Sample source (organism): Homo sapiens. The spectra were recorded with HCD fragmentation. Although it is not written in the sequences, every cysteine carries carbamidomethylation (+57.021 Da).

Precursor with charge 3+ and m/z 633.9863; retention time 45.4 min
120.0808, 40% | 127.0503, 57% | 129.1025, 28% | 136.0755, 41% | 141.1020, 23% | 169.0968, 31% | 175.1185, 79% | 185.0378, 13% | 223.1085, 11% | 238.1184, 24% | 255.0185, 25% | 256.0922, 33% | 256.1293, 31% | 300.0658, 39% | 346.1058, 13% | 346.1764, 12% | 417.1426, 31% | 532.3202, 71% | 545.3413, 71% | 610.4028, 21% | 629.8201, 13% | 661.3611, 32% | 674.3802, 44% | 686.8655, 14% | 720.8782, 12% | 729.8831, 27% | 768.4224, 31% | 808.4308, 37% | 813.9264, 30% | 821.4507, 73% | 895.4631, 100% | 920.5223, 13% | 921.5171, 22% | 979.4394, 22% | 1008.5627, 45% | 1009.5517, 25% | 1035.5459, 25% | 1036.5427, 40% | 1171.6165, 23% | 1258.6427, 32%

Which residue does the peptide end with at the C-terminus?
Arginine, R.

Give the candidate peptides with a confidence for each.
{"GSEPASLSYLSFEGATKR": "very high, 99%"}

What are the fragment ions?
- 175.1185: y1
- 532.3202: y5
- 661.3611: y6
- 808.4308: y7
- 895.4631: y8
- 1171.6165: y10
- 1258.6427: y11
- 629.8201: y11++
- 729.8831: y13++
- 813.9264: y15++
- 720.8782: y13-H2O++
- 127.0503: b2-H2O
- 256.0922: b3-H2O
- 141.1020: internal-PA-CO
- 169.0968: internal-PA
- 238.1184: internal-PAS-H2O
- 256.1293: internal-PAS
- 120.0808: imm. F
- 136.0755: imm. Y

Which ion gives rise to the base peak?
The ion y8 accounts for m/z 895.4631: the last 8 residues (SFEGATKR), charge 1+.